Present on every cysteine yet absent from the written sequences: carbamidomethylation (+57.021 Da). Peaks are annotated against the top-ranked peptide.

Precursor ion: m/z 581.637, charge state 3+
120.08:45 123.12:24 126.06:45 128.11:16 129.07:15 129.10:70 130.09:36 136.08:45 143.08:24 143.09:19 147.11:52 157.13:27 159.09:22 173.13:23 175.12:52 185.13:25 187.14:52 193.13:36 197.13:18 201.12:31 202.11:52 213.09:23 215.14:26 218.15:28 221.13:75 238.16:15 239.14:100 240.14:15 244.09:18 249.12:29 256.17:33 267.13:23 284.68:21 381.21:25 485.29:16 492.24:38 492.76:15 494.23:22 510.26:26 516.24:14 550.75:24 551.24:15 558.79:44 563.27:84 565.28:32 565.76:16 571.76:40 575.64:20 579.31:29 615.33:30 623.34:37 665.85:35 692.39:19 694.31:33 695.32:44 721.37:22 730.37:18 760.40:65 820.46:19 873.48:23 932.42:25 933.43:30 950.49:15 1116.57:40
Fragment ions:
147.11 → y_1
218.15 → y_2
381.21 → y_3
510.26 → y_4
623.34 → y_5
760.40 → y_6
873.48 → y_7
1116.57 → y_9
558.79 → y_9++
615.33 → y_10++
665.85 → y_11++
730.37 → y_12++
129.10 → y_1-H2O
130.09 → y_1-NH3
201.12 → y_2-NH3
492.76 → y_8-NH3++
721.37 → y_12-H2O++
267.13 → b_2-NH3
143.08 → a_1
256.17 → a_2
575.64 → prec-H2O+++
494.23 → int DQLH
136.08 → Y immonium
Candidate sequences:
  [Acetyl]-QLETIDQLHLEYAK 0.70
Observed mass: 1741.889 Da

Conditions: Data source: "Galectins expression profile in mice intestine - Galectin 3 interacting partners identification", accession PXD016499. The analysed material came from Mus musculus. Experimental condition: strain: C57BL/6; material: jejunum enterocytes. Digest: trypsin. Peptides were fragmented with HCD.